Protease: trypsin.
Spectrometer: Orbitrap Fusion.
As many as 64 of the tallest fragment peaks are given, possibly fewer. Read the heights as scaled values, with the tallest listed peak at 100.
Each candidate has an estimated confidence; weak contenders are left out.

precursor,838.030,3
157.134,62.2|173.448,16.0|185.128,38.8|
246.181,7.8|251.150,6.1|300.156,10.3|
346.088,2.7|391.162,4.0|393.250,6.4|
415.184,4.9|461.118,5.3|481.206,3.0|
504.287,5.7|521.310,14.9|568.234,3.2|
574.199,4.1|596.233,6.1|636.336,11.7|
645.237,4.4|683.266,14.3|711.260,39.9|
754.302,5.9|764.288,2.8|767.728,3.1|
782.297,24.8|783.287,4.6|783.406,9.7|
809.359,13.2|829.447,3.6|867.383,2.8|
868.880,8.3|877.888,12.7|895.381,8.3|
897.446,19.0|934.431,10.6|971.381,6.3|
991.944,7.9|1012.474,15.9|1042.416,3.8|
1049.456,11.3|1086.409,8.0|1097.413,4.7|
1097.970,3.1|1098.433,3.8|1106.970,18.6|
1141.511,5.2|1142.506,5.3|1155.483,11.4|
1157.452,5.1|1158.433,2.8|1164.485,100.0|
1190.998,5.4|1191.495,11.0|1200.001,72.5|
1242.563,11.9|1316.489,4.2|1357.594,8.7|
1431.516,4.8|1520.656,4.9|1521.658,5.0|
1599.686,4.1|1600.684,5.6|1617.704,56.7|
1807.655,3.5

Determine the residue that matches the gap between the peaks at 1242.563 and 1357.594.
Spacing 115.031 -> aspartate (D), residue mass 115.027.

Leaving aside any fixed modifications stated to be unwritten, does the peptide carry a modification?
No modifications to list.

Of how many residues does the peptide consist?
The peptide has 21 residues.

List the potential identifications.
LADDDDLHPYDTEDNFDQFVK - high, 99%

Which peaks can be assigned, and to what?
a2 = 157.134, b2 = 185.128, y2 = 246.181, int(LH) = 251.150, b3 = 300.156, int(DDD) = 346.088, int(FDQ) = 391.162, y3 = 393.250, b4 = 415.184, int(DDDD) = 461.118, int(DDLH) = 481.206, y4-NH3 = 504.287, y4 = 521.310, y5 = 636.336, b6 = 645.237, y6 = 783.406, y13²⁺ = 809.359, a8 = 867.383, y14-H2O²⁺ = 868.880, y14²⁺ = 877.888, b8 = 895.381, y7 = 897.446, y15²⁺ = 934.431, y16²⁺ = 991.944, y8 = 1012.474, y17²⁺ = 1049.456, y18-H2O²⁺ = 1097.970, y18²⁺ = 1106.970, y9 = 1141.511, y9 iso1 = 1142.506, y19²⁺ = 1164.485, y20-H2O²⁺ = 1190.998, y20-NH3²⁺ = 1191.495, y20²⁺ = 1200.001, y10 = 1242.563, y11 = 1357.594, y12 = 1520.656, y12 iso1 = 1521.658, y13-H2O = 1599.686, y13-NH3 = 1600.684, y13 = 1617.704

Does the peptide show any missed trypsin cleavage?
It has none.

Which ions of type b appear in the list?
b2, b3, b4, b6 and b8.

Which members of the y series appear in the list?
y2, y3, y4, y5, y6, y7, y8, y9, y10, y11, y12, y13, y14, y15, y16, y17, y18, y19 and y20.

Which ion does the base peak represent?
It is y19²⁺ at m/z 1164.485: the last 19 residues (DDDDLHPYDTEDNFDQFVK), charge 2+.